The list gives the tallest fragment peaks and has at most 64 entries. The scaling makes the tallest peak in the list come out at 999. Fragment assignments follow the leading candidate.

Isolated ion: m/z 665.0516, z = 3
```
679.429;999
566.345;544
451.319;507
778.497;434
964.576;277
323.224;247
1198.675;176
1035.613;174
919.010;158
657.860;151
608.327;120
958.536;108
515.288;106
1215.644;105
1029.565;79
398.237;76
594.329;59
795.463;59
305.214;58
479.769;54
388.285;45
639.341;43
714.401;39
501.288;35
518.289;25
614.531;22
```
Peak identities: {"451.319": "y1+", "679.429": "y3+", "778.497": "y4+", "964.576": "y6+", "1035.613": "y7+", "958.536": "b6+", "479.769": "b6++", "1029.565": "b7+", "515.288": "b7++", "1215.644": "b9+", "608.327": "b9++", "657.860": "b10++", "305.214": "cleaved tag"}
Top candidate: [+304.2071]-INSHTTAGEVVEK[+304.2071]
Probability: 50%
Competing matches: other 50%
Precursor neutral mass: 1992.133 Da

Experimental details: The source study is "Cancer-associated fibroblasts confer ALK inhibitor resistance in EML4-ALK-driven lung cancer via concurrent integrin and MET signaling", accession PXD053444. The sample was prepared from Homo sapiens. Experimental condition: run type: fraction series; extract: whole proteome (no phospho-enrichment); tmt channels: vehicle (DMSO) or ALK inhibitor (AL1), monoculture or coculture with fibroblasts, 4 replicates each; fraction: 04. enzyme=trypsin. For these measurements the instrument was Q Exactive.